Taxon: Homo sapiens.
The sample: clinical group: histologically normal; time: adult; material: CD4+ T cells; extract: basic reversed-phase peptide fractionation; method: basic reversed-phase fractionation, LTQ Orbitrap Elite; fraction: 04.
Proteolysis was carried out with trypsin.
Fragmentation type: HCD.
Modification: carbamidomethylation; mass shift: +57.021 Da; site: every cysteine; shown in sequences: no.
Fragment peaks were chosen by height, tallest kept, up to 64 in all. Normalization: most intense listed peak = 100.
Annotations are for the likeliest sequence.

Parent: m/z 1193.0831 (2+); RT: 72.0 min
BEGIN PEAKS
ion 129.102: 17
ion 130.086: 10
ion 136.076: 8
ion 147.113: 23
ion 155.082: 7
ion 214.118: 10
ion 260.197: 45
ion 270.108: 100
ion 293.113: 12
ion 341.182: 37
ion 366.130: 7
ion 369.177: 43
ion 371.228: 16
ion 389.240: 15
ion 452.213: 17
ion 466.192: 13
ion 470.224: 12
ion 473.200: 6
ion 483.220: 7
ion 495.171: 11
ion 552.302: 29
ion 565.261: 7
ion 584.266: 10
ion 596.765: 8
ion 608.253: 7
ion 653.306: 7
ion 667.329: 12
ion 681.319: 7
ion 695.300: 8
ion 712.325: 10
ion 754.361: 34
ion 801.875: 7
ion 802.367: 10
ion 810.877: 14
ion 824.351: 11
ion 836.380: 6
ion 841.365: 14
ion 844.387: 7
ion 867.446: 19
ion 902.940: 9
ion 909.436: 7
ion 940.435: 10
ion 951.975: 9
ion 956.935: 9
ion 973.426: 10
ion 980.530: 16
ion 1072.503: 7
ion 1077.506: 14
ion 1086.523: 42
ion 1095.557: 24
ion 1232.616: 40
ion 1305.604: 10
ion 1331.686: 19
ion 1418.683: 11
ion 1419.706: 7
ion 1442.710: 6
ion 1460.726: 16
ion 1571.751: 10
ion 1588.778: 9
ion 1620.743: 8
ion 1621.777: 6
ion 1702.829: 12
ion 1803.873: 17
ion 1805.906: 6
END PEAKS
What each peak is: 147.113 (y1+), 260.197 (y2+), 389.240 (y3+), 552.302 (y4+), 667.329 (y5+), 754.361 (y6+), 867.446 (y7+), 980.530 (y8+), 1095.557 (y9+), 1232.616 (y10+), 1331.686 (y11+), 1460.726 (y12+), 1588.778 (y13+), 1702.829 (y14+), 1803.873 (y15+), 951.975 (y16++), 1086.523 (y19++), 214.118 (b2+), 483.220 (b5+), 129.102 (y1-H2O+), 130.086 (y1-NH3+), 371.228 (y3-H2O+), 1442.710 (y12-H2O+), 1571.751 (y13-NH3+), 155.082 (int PG), 270.108 (int PGD), 293.113 (int YE), 366.130 (int SDY), 369.177 (int PGDV), 470.224 (int PGDVT), 473.200 (int TNQE), 495.171 (int SDYE), 584.266 (int PGDVTN), 136.076 (Imm-Y)
Assignment: (+43.01)-GLPGDVTNQEVHDLLSDYELK (prob. 99%)
Modifications: carbamylation on the N-terminus | Chemical formula: C103H161N27O38 | Monoisotopic mass: 2384.1496 Da | Precursor mass error: +0.9 ppm | Cleavages seen: 17 of 20 | From protein: Ribonucleoprotein PTB-binding 1 (RAVER1, Q8IY67) | Residues: 65-85 | Taxon: Homo sapiens | Precursor neutral mass: 2384.152 Da | Residues the ladder does not order: G1-L2, P3-D5